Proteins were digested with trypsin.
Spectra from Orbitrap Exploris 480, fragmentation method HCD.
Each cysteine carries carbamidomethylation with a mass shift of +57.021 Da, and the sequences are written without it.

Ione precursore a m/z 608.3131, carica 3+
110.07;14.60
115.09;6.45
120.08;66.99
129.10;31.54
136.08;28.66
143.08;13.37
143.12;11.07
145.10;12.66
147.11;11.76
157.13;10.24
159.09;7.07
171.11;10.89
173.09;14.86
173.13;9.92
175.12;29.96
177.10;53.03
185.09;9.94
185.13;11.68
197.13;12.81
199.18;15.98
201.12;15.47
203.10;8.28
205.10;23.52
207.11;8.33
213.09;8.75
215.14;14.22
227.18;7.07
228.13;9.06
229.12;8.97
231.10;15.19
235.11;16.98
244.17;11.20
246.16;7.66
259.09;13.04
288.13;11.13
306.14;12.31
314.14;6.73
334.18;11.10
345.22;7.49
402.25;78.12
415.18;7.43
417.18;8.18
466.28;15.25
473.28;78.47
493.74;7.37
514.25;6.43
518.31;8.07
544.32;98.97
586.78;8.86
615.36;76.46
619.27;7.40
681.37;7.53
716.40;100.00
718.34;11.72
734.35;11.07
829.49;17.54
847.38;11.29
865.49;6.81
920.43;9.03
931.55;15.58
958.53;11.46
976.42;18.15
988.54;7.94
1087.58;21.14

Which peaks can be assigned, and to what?
175.12 = y1 +R; 246.16 = y2 +A; 345.22 = y3 +V; 402.25 = y4 +G; 473.28 = y5 +A; 544.32 = y6 +A; 615.36 = y7 +A; 716.40 = y8 +T; 829.49 = y9 +I; 958.53 = y10 +E; 1087.58 = y11 +E; 205.10 = b2 +GF; 306.14 = b3 +T; 288.13 = b3-H2O; 417.18 = b4-H2O; 619.27 = b6-H2O; 718.34 = b7-H2O; 847.38 = b8-H2O; 976.42 = b9-H2O; 177.10 = a2; 115.09 = int AA-CO; 143.08 = int AA; 143.12 = int VA-CO; 145.10 = int TA-CO; 171.11 = int VA; 173.09 = int TA; 173.13 = int TV-CO; 185.09 = int TT-H2O; 197.13 = int IT-H2O; 201.12 = int TV; 203.10 = int TT; 213.09 = int TE-H2O; 215.14 = int IT; 228.13 = int AGV; 229.12 = int VE; 231.10 = int TE; 259.09 = int EE; 120.08 = imm F

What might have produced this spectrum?
GFTETTVEEITAAAGVAR
Confidence in the match: 99%
Alternatives: n/a

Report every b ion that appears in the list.
b2 and b3.

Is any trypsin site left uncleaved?
None present.

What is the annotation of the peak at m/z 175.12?
Assignment for m/z 175.12: y1, i.e. the last residue (R), charge 1+.

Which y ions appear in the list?
y1, y2, y3, y4, y5, y6, y7, y8, y9, y10 and y11.